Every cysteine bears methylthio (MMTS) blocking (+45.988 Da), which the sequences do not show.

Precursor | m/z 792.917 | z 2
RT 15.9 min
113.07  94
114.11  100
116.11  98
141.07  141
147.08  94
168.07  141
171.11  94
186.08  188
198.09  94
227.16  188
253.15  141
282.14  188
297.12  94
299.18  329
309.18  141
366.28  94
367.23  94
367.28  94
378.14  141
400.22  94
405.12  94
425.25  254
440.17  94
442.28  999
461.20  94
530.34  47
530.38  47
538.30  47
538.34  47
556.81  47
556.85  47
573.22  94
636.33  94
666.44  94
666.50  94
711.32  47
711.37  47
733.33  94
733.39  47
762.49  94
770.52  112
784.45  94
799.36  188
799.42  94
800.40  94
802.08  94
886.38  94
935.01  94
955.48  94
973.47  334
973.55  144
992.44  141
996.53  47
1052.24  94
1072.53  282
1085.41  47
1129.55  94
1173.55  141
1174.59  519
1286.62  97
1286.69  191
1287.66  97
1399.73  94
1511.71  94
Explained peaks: {"y4+": 442.28, "y8+": 799.42, "y10+": 973.47, "y11+": 1072.53, "y12+": 1173.55, "y13+": 1286.69, "y14+": 1399.73, "b3+": 299.18, "y4-NH3+": 425.25, "y7-NH3+": 711.32, "y10-H2O+": 955.48, "b2-H2O+": 168.07, "b3-NH3+": 282.14}
Plausible peptides:
- QGILTVSSAGNDGPLR [high]
Modifications: none; Chemical formula: C66H113N21O24; Backbone bonds with an ion: 7 of 15; Protein's organism: Corchorus olitorius; Measured neutral mass: 1583.819 Da

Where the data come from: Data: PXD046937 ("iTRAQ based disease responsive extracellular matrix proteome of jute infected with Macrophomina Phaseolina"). The biological material was derived from Corchorus olitorius. The study asks how the extracellular matrix (cell wall) proteome of jute seedlings changes over time after infection with the stem rot fungus Macrophomina phaseolina. An uninfected control and samples taken at 24, 48 and 96 hours post infection were labelled with iTRAQ 4-plex, pooled, split by SCX into eight fractions and analysed by LC-MS/MS, with four biological replicates described. Sample details: run type: fraction series; material: seedling extracellular matrix; extract: CaCl2-extracted cell wall proteins; itraq mix: uninfected control (114), Macrophomina phaseolina infected 24 h (115), 48 h (116), 96 h (117); fraction: SCX fraction 8. Protein cleavage by trypsin. The experiment used TripleTOF 6600 as its mass spectrometer.